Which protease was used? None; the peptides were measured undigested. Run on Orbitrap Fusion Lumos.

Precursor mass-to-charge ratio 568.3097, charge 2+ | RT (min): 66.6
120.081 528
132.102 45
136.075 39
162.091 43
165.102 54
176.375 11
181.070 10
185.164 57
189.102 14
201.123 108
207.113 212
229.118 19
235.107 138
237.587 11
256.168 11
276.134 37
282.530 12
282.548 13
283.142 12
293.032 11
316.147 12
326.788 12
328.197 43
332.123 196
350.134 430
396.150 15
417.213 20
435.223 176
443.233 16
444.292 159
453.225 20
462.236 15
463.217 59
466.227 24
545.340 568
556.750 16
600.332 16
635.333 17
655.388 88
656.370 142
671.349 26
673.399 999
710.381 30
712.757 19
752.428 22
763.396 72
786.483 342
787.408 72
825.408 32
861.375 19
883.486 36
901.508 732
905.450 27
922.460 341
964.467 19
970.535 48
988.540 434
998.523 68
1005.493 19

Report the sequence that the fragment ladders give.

The precursor m/z of 568.3097 at charge 2+ translates to a neutral mass of 1134.605 Da.

For the y series, read from the C-terminus and start from water plus a proton (19.018):
y1 132.102: +113.084 = L/I
y 444.292: +312.190 = maybe R + R
y 545.340: +101.048 = T
y 673.399: +128.059 = Q
y 786.483: +113.084 = L/I
y 901.508: +115.025 = D
y 988.540: +87.032 = S
Remainder from the last y ion to MH+: 147.07 = F

b ions: N-terminus first, starting mass one proton (1.007):
b2 235.107: +234.100 = a gap that may be A + Y, or F + S, or H + P (this step gives no order)
b3 350.134: +115.027 = D
b4 463.217: +113.083 = L/I
b 905.450: +442.233 = a gap, not read here
Step from the final b ion to the whole peptide (MH+ - H2O): 212.15 = a gap that may be L/I + V (this step gives no order)

Joining the ladders at b 905.450 and y 444.292: 213.12 = a gap that may be G + R, or N + V (this step gives no order)
Joining the ladders at b 905.450 and y 132.102: 99.07 = V

These singly charged ions give only part of the sequence: FSDLQT(213.12 Da)VL. Any L could be I.

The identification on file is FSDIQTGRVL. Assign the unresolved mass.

213.12: GR, 213.123 by calculation
The peptide's calculated mass is 1134.603 Da.

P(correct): 0.99
Peak assignments: imm(F) (120.081), y1 (132.102), int. DI-28 (201.123), a2 (207.113), int. DI (229.118), b2 (235.107), int. SDI (316.147), y6-18^2 (328.197), b3-18 (332.123), b3 (350.134), a4 (435.223), int. QTGR (443.233), y4 (444.292), b8^2 (453.225), b4 (463.217), y5 (545.340), y6-18 (655.388), y6-17 (656.370), y6 (673.399), y7 (786.483), y8 (901.508), b8 (905.450), y9-18 (970.535), y9 (988.540)